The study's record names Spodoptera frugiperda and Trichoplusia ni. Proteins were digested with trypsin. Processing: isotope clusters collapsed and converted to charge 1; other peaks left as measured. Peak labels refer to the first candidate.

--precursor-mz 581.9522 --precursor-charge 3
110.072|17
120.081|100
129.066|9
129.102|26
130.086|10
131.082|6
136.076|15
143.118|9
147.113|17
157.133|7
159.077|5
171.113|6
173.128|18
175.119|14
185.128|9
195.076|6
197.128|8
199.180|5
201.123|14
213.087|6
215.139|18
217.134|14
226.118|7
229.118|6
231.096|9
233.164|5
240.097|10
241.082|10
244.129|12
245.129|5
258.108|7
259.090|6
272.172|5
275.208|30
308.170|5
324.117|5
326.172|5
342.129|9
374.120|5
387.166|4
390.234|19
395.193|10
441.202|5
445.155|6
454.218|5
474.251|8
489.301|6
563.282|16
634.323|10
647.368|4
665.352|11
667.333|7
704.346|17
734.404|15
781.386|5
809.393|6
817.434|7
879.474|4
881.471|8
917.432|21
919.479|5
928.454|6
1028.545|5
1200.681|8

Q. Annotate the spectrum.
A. 147.11 = y1 | 275.21 = y2 | 390.23 = y3 | 489.30 = y4 | 647.37 = y6 | 734.40 = y7 | 881.47 = y8 | 1028.55 = y9 | 259.09 = b2 | 129.10 = y1-H2O | 130.09 = y1-NH3 | 634.32 = y11-H2O^2 | 241.08 = b2-H2O | 342.13 = b3-H2O | 441.20 = b4-H2O | 231.10 = a2 | 120.08 = immonium F

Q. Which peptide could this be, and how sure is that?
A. EETVEQFFSSAVN[Deamidated]KK
Confidence in the match: 0.99
Other possibilities: n/a

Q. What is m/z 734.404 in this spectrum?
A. m/z 734.404 corresponds to y7, i.e. the last 7 residues (SSAVNKK), charge 1+.